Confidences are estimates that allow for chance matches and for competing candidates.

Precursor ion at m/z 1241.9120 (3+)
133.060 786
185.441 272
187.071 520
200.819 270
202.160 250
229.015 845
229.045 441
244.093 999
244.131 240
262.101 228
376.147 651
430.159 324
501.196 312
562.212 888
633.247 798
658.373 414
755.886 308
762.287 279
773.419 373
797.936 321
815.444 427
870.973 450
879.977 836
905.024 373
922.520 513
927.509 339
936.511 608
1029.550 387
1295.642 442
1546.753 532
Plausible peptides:
1. KDSTLIM[Oxidation]QLLRDNLTLWTSDTQGDEAEAGEGGEN | 0.90
Formula: C154H247N43O62S; Theoretical neutral mass: 3722.7217 Da; Precursor mass error: -2.0 ppm; Intensity explained: 61%; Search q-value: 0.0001; Source protein: 14-3-3 protein zeta/delta (YWHAZ, P63104); Protein positions: 212-245; Organism: Homo sapiens; Order not fixed by the main ion series: K1-D2, S3-I6, M7-T15, T18-Q22, G23-A26, G29-E30
Fragment ions: 244.093 y2-H2O | 562.212 y6 | 879.977 b15++ | 633.247 y7 | 133.060 y1 | 376.147 y4 | 936.511 b16++ | 187.071 int. GE | 870.973 b15-H2O++ | 1295.642 b22++ | 658.373 b6 | 1029.550 b17++ | 927.509 b16-H2O++ | 762.287 y8 | 244.131 b2 | 262.101 y2

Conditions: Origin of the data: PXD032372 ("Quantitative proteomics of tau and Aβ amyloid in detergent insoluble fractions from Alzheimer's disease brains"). Species of origin: Homo sapiens. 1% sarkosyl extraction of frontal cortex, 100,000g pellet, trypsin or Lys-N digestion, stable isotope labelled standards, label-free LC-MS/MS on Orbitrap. Sample conditions: material: frontal cortex; clinical group: Alzheimer's disease. The digestion used Lys-N. Instrument used: Orbitrap Eclipse. Fragmentation used: HCD.